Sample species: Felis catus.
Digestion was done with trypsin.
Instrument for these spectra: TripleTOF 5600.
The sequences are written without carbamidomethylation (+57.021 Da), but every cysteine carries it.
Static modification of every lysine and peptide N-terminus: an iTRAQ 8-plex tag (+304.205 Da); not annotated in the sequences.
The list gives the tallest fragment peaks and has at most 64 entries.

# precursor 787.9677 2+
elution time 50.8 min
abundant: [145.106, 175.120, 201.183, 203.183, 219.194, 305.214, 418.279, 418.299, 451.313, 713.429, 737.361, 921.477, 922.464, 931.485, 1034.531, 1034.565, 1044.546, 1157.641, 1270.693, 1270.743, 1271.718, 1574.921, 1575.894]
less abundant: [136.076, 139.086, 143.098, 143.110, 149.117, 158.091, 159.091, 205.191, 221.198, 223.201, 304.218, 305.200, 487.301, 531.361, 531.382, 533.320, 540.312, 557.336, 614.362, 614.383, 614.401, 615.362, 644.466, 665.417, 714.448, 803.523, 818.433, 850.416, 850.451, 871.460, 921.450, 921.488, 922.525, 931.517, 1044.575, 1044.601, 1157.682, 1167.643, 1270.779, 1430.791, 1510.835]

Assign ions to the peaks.
y1 at 175.120 | y5 at 557.336 | y8 at 931.485 | y9 at 1044.575 | y10 at 1157.641 | b1 at 418.299 | b2 at 531.382 | b3 at 644.466 | y1-17 at 158.091 | y5-17 at 540.312 | immonium W at 159.091 | intact tag at 305.214

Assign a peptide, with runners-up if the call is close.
{"LLIGWMPTAIR": 0.99}

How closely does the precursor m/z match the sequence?
Calculated m/z 787.9733 implies an error of -7.1 ppm.

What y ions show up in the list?
y1, y5, y8, y9 and y10.

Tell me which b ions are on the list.
b1, b2 and b3.